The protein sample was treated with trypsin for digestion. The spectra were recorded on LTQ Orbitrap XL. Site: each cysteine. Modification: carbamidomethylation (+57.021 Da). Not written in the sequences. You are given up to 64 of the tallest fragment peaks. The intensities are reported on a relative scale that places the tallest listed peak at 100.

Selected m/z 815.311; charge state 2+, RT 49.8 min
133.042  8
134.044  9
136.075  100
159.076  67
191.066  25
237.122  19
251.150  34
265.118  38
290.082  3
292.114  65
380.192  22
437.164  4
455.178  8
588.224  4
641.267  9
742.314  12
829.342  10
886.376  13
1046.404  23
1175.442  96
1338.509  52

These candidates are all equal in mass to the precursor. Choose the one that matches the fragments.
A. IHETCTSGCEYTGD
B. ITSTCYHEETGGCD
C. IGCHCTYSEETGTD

A - IHETCTSGCEYTGD.

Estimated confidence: firm
Explained peaks:
ion	m/z
y1 +D	134.044
y2 +G	191.066
y3 +T	292.114
y4 +Y	455.178
b2 +IH	251.150
b3 +E	380.192
b5 +TC	641.267
b6 +T	742.314
b7 +S	829.342
b8 +G	886.376
b9 +C	1046.404
b10 +E	1175.442
b10^2+	588.224
b11 +Y	1338.509
y4-H2O	437.164
int TG	159.076
int YT-CO	237.122
int YT	265.118
int CE	290.082
imm. C(cam)	133.042
imm. Y	136.075